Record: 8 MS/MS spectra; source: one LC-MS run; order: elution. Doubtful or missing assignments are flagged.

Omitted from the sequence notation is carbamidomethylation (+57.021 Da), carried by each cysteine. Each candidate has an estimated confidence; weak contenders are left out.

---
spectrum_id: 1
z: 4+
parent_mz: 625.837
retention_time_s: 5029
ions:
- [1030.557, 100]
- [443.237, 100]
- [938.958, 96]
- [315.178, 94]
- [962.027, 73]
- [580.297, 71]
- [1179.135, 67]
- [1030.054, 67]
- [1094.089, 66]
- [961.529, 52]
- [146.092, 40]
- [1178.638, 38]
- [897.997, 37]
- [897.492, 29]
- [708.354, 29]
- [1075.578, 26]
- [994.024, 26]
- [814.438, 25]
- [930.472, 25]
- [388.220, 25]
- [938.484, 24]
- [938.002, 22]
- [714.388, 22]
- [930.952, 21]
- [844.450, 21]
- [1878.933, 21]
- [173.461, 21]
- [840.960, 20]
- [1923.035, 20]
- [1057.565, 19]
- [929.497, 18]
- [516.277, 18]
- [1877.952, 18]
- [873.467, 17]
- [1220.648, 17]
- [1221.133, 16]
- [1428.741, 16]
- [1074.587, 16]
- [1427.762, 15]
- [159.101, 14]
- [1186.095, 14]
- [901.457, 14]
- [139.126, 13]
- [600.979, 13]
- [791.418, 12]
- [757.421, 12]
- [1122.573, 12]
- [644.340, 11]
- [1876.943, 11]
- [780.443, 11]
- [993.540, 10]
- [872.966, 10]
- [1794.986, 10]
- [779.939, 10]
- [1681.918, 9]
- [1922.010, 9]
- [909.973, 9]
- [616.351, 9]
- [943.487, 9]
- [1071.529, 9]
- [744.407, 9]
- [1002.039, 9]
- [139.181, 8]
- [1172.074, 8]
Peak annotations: 315.178 [z(3)] | 443.237 [z(4)] | 580.297 [z(5)] | 708.354 [z(6)] | 1074.587 [z(10)] | 744.407 [z(14)++] | 779.939 [z(15)++] | 844.450 [z(16)++] | 872.966 [z(17)++] | 929.497 [z(18)++] | 993.540 [z(19)++] | 1057.565 [z(20)++] | 1178.638 [z(22)++] | 146.092 [c(1)] | 388.220 [c(3)] | 516.277 [c(4)] | 644.340 [c(5)] | 757.421 [c(6)] | 814.438 [c(7)] | 943.487 [c(8)] | 1071.529 [c(10)] | 1427.762 [c(13)] | 714.388 [c(13)++] | 791.418 [c(15)++] | 840.960 [c(16)++] | 897.492 [c(17)++] | 1922.010 [c(18)] | 961.529 [c(18)++] | 1030.054 [c(19)++] | 1094.089 [c(20)++] | 780.443 [z(15)++ M+1] | 873.467 [z(17)++ M+1] | 897.997 [c(17)++ M+1] | 962.027 [c(18)++ M+1] | 1030.557 [c(19)++ M+1] | 1179.135 [z(22)++ M+1]
Putative peptide: QLEQQLGEAGSLRGPVLQHQSPK (0.99)

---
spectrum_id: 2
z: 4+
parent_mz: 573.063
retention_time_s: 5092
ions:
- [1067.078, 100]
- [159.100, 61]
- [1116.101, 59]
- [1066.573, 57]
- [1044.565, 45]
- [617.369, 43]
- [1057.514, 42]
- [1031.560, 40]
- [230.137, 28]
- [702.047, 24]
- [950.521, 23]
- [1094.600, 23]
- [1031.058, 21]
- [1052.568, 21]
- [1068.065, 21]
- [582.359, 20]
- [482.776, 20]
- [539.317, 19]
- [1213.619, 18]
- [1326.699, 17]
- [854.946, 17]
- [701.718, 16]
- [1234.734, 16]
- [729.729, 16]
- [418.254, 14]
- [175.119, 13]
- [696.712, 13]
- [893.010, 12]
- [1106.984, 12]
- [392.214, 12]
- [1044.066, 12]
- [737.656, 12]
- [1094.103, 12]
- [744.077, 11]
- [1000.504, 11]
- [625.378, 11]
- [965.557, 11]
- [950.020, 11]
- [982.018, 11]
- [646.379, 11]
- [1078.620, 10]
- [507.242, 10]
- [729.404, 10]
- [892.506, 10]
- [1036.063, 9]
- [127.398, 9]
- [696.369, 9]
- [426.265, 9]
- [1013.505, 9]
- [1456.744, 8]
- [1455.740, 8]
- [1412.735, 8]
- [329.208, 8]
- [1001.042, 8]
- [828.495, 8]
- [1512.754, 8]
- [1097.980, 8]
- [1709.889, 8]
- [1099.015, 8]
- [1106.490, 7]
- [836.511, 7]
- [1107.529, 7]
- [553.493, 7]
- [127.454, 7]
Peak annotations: 175.119 [y(1)] | 159.100 [z(1)] | 230.137 [z(2)] | 329.208 [z(3)] | 426.265 [z(4)] | 582.359 [z(5)] | 418.254 [z(8)++] | 482.776 [z(9)++] | 539.317 [z(10)++] | 617.369 [z(11)++] | 892.506 [z(17)++] | 950.020 [z(18)++] | 1044.066 [z(20)++] | 696.369 [z(20)+++] | 729.404 [z(21)+++] | 392.214 [c(4)] | 507.242 [c(5)] | 1000.504 [c(10)] | 1057.514 [c(11)] | 1213.619 [c(12)] | 1326.699 [c(13)] | 1455.740 [c(14)] | 1512.754 [c(15)] | 854.946 [c(17)++] | 1031.058 [c(20)++] | 1066.573 [c(21)++] | 836.511 [z(8)+H] | 965.557 [z(9)+H] | 1234.734 [z(11)+H] | 893.010 [z(17)++ M+1] | 950.521 [z(18)++ M+1] | 1031.560 [c(20)++ M+1] | 1067.078 [c(21)++ M+1] | 1456.744 [c(14) M+1]
Putative peptide: SVSTDELGPPGRLEGVPRPVAR (0.99)

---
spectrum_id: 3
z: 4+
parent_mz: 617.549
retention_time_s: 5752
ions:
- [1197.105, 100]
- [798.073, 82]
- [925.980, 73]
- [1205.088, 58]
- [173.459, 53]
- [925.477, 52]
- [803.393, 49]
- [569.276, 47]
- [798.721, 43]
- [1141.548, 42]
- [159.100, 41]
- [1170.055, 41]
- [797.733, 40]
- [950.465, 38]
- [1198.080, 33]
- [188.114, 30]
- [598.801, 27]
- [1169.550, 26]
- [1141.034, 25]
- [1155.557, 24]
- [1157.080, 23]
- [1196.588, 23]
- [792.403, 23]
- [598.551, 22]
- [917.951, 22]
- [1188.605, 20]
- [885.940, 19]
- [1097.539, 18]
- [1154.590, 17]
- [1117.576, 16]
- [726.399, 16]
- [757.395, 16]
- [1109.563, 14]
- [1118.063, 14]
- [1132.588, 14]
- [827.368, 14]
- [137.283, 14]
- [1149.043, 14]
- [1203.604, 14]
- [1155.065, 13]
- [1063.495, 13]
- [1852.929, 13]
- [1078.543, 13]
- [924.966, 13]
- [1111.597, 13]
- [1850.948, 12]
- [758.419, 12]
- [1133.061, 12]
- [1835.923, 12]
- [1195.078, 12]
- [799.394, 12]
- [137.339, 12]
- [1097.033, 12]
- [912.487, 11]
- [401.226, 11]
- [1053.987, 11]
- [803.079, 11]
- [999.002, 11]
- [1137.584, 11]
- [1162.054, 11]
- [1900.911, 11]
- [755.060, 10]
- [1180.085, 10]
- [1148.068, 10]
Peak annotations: 188.114 [z(2)] | 885.940 [z(15)++] | 950.465 [z(16)++] | 798.721 [z(20)+++] | 569.276 [c(5)] | 827.368 [c(7)] | 1141.034 [c(19)++] | 1169.550 [c(20)++] | 1170.055 [c(20)++ M+1]
Putative peptide: GM[Oxidation]ALYEEEQVERIGDIEERGK (0.90)

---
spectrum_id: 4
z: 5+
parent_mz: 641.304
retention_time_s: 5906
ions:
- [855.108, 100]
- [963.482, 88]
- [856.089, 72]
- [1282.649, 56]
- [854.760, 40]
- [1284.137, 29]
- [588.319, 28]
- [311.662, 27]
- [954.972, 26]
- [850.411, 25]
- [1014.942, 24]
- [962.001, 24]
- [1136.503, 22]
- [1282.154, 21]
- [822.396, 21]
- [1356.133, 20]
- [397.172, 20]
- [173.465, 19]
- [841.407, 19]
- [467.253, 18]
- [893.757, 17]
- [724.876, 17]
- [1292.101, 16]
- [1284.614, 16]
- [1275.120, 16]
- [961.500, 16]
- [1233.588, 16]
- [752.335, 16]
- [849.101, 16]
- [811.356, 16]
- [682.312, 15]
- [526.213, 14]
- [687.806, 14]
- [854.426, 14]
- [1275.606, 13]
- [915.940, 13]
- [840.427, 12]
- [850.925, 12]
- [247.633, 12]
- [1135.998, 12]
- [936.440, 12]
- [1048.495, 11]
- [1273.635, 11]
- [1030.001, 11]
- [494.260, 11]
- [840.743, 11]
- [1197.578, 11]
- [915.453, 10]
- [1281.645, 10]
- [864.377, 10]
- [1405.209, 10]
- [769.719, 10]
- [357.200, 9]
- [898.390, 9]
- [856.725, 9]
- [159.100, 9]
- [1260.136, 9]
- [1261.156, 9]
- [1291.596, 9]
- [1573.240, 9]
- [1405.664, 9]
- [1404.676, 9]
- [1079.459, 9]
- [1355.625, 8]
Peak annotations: 159.100 [z(1)] | 357.200 [z(3)] | 494.260 [z(4)] | 247.633 [z(4)++] | 311.662 [z(5)++] | 467.253 [z(8)++] | 588.319 [z(10)++] | 850.925 [z(15)++] | 915.453 [z(16)++] | 841.407 [z(22)+++] | 936.440 [z(24)+++] | 397.172 [c(3)] | 526.213 [c(4)] | 682.312 [c(5)] | 811.356 [c(6)] | 898.390 [c(7)] | 687.806 [c(11)++] | 752.335 [c(12)++] | 1014.942 [c(17)++] | 1079.459 [c(18)++] | 1135.998 [c(19)++] | 1291.596 [c(22)++] | 1355.625 [c(23)++] | 1136.503 [c(19)++ M+1] | 1292.101 [c(22)++ M+1] | 1356.133 [c(23)++ M+1]
Putative peptide: YSEERESTFLDEGPNEQEITPLQHTPR (0.99)

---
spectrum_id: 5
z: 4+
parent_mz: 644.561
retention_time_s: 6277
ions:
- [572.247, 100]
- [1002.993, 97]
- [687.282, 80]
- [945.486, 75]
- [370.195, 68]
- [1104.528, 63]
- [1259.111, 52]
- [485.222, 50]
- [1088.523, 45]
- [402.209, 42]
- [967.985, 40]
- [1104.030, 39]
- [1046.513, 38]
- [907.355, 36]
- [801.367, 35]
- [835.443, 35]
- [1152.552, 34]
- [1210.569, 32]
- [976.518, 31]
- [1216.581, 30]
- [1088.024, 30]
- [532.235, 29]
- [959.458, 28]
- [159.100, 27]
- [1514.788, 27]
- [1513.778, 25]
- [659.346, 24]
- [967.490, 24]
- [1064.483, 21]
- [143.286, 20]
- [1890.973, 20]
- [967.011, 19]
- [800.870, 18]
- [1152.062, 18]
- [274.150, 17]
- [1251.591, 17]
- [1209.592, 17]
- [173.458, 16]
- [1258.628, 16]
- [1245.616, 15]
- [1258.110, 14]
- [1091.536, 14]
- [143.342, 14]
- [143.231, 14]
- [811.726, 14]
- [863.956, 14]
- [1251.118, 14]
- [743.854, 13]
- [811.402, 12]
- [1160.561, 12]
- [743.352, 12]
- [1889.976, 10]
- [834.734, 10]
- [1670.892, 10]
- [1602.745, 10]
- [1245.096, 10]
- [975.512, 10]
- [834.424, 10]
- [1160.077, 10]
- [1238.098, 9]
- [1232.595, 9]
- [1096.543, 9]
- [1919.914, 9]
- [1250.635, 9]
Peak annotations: 159.100 [z(1)] | 370.195 [z(3)] | 485.222 [z(4)] | 572.247 [z(5)] | 687.282 [z(6)] | 907.355 [z(8)] | 532.235 [z(9)++] | 743.352 [z(13)++] | 800.870 [z(14)++] | 959.458 [z(17)++] | 1088.024 [z(20)++] | 1152.062 [z(21)++] | 274.150 [c(3)] | 402.209 [c(4)] | 659.346 [c(7)] | 976.518 [c(10)] | 1091.536 [c(11)] | 1513.778 [c(15)] | 835.443 [c(16)++] | 863.956 [c(17)++] | 1889.976 [c(18)] | 945.486 [c(18)++] | 1002.993 [c(19)++] | 1046.513 [c(20)++] | 1104.030 [c(21)++] | 1209.592 [c(23)++] | 1064.483 [z(9)+H] | 975.512 [c(10)-H] | 743.854 [z(13)++ M+1] | 1088.523 [z(20)++ M+1] | 1104.528 [c(21)++ M+1] | 1514.788 [c(15) M+1] | 1890.973 [c(18) M+1]
Putative peptide: AGQQGLSVAFDLATHRGYDSDNPR (0.98)

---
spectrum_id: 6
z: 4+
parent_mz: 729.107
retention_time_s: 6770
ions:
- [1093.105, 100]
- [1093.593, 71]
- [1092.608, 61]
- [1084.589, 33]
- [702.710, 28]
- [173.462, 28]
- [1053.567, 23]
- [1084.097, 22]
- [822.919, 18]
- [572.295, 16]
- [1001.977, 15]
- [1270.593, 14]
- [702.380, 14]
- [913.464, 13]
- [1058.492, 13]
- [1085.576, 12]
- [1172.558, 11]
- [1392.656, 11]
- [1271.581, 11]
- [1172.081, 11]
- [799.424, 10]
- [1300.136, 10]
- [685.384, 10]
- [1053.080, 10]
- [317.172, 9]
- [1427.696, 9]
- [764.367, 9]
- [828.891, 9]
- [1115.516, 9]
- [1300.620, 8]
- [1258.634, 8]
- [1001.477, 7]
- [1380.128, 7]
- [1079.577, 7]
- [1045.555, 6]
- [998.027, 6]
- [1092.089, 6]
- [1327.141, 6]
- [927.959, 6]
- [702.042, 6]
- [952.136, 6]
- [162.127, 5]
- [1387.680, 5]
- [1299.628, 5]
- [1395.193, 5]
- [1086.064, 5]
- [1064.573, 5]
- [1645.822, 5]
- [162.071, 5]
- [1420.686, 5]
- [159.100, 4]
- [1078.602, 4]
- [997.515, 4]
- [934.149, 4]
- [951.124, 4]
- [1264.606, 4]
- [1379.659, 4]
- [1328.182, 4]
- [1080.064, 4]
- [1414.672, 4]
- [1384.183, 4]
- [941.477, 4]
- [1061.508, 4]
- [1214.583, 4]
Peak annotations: 317.172 [z(2)] | 572.295 [z(5)] | 685.384 [z(6)] | 799.424 [z(7)] | 913.464 [z(8)] | 1258.634 [z(11)] | 1387.680 [z(12)] | 822.919 [z(14)++] | 997.515 [z(17)++] | 1270.593 [c(11)] | 764.367 [c(13)++] | 828.891 [c(14)++] | 927.959 [c(16)++] | 1001.477 [c(17)++] | 1058.492 [c(18)++] | 1115.516 [c(19)++] | 1172.081 [c(20)++] | 1299.628 [c(23)++] | 1392.656 [c(24)++] | 1061.508 [z(9)+H] | 1001.977 [c(17)++ M+1] | 1300.136 [c(23)++ M+1]
Putative peptide: MNDDATQQLVHRTEVVM[Oxidation]NNLSPAWK (0.90)

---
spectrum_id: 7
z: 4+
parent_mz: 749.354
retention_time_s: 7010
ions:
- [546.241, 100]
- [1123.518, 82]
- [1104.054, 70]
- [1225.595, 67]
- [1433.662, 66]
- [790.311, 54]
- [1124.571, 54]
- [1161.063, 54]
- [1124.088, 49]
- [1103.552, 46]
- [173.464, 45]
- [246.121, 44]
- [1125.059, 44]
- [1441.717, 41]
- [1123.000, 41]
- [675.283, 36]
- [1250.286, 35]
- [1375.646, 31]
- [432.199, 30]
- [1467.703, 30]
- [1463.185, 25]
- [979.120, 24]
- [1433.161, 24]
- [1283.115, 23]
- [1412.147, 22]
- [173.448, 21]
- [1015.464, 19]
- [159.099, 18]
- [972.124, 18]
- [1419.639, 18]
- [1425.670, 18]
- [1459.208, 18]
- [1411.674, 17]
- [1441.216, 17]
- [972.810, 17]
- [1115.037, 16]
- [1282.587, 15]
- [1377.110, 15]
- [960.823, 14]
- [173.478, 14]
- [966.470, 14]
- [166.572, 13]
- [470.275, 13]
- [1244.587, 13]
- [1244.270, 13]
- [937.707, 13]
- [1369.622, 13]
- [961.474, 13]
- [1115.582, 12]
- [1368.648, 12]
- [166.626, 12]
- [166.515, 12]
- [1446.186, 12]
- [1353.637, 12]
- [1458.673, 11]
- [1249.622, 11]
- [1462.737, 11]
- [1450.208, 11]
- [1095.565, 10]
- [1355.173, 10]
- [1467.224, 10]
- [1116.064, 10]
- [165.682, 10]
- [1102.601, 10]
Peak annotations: 246.121 [z(2)] | 432.199 [z(3)] | 546.241 [z(4)] | 675.283 [z(5)] | 790.311 [z(6)] | 1103.552 [c(18)++] | 1161.063 [c(19)++] | 1225.595 [c(20)++] | 1375.646 [c(22)++] | 1433.161 [c(23)++] | 1104.054 [c(18)++ M+1] | 1433.662 [c(23)++ M+1]
Putative peptide: ELQQELQEYEVVAESEKRDENWDK (0.90)

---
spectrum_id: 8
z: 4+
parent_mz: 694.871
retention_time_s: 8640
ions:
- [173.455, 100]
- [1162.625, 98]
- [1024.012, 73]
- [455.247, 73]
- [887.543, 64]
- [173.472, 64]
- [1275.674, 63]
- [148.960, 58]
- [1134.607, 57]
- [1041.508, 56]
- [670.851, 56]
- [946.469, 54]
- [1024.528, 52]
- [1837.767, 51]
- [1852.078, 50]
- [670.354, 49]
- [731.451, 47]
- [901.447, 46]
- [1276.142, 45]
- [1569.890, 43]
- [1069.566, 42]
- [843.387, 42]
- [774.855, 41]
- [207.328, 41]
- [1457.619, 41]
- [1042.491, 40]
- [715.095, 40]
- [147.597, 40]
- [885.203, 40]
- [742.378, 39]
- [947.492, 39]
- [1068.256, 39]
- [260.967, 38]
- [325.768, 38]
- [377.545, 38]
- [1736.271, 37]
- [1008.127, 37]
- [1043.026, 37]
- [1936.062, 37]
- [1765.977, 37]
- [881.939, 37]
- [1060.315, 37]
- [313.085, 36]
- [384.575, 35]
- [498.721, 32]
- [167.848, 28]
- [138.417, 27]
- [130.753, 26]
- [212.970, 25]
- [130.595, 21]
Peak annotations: 455.247 [z(5)] | 670.354 [z(13)++] | 1024.012 [z(18)++] | 731.451 [c(7)] | 887.543 [c(8)] | 1069.566 [c(18)++] | 670.851 [z(13)++ M+1]
Putative peptide: LVSVFPAREQFFAVFERPQGAPGAR (0.60)

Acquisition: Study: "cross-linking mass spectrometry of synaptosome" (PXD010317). Species sampled: Mus musculus. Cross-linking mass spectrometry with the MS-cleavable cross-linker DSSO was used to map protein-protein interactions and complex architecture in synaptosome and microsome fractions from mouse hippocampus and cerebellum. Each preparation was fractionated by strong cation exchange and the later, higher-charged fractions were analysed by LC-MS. Protease for the digest: trypsin. Precursors were fragmented using ETD; instrument: LTQ Orbitrap Elite.